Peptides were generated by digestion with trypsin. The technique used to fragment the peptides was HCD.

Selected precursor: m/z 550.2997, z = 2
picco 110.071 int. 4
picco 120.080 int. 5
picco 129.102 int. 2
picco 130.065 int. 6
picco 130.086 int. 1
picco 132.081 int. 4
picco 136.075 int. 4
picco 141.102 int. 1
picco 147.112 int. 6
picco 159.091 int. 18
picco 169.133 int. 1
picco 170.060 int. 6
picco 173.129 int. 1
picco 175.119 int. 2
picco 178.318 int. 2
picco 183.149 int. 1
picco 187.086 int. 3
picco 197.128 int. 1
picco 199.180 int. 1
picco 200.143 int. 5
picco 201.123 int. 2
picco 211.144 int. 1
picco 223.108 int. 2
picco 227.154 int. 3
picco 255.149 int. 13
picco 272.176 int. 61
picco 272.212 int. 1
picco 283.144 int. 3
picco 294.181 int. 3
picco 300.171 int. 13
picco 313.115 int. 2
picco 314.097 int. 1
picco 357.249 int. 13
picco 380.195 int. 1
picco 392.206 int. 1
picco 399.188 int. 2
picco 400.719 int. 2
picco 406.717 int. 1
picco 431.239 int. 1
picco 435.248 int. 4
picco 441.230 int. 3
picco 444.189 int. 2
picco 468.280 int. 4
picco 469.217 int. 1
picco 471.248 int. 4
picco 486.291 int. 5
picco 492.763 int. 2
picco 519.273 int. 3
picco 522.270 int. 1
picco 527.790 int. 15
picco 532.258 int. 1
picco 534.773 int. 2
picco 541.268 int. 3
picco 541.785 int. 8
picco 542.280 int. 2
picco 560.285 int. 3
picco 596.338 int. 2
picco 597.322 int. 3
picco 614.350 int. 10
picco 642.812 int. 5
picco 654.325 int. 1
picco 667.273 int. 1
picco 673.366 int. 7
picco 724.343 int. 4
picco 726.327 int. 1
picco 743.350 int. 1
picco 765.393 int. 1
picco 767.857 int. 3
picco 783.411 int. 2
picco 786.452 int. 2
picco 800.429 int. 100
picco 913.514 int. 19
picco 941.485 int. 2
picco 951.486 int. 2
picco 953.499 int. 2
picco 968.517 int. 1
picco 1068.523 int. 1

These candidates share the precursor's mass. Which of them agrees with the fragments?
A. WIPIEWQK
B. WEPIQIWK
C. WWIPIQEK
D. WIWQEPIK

D, peptide WIWQEPIK.

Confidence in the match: very strong, 99%
Interpreted peaks:
mz,ion
129.102,y1-H2O
130.086,y1-NH3
147.112,y1
159.091,imm. W
183.149,PI-CO internal
211.144,PI internal
272.176,a2
300.171,b2
357.249,y3
392.206,y6-NH3^2
400.719,y6^2
444.189,WQE internal
468.280,y4-H2O
486.291,y4
541.785,precursor-NH3^2
596.338,y5-H2O
597.322,y5-NH3
614.350,y5
726.327,b5-NH3
743.350,b5
800.429,y6
913.514,y7